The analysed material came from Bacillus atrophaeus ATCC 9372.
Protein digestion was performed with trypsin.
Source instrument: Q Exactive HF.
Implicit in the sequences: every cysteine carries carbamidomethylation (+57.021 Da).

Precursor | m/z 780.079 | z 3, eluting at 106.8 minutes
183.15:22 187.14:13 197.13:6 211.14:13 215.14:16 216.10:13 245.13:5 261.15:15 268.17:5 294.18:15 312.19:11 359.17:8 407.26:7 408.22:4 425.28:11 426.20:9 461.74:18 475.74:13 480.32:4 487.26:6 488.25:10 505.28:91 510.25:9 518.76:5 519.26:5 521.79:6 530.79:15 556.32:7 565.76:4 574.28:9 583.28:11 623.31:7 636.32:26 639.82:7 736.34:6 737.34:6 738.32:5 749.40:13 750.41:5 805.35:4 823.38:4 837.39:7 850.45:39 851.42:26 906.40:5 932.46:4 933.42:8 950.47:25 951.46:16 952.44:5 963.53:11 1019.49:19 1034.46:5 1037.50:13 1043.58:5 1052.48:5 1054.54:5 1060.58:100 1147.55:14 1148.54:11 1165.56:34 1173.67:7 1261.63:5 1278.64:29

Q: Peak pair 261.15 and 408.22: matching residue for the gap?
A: The peaks are 147.07 apart, matching phenylalanine (F) with residue mass 147.07.

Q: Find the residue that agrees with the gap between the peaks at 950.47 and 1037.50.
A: The gap equals 87.03 and corresponds to serine (S), which has a residue mass of 87.03.

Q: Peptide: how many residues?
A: 21 residues in total.

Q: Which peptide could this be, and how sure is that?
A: ITAEAHNNVSQLPLTLMPFNK
Estimated probability: 99%

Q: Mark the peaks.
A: 183.15 = internal-LP-CO; 187.14 = a2; 197.13 = b2-H2O; 211.14 = internal-LP; 215.14 = b2; 216.10 = internal-SQ; 245.13 = internal-PF; 261.15 = y2; 268.17 = b3-H2O; 294.18 = internal-PLT-H2O; 312.19 = internal-PLT; 359.17 = internal-PFN; 408.22 = y3; 425.28 = internal-LPLT; 426.20 = b8++; 475.74 = b9++; 487.26 = y4-H2O; 488.25 = y4-NH3; 505.28 = y4; 510.25 = b10-H2O++; 519.26 = b10++; 521.79 = y9-H2O++; 530.79 = y9++; 556.32 = internal-PLTLM; 574.28 = b11-H2O++; 583.28 = b11++; 623.31 = b6; 636.32 = y5; 639.82 = b12++; 749.40 = y6; 850.45 = y7; 932.46 = b9-H2O; 950.47 = b9; 963.53 = y8; 1019.49 = b10-H2O; 1037.50 = b10; 1060.58 = y9; 1147.55 = b11-H2O; 1148.54 = b11-NH3; 1165.56 = b11; 1173.67 = y10; 1278.64 = b12

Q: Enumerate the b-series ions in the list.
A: b2, b6, b8, b9, b10, b11 and b12.

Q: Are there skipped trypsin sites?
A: No missed sites.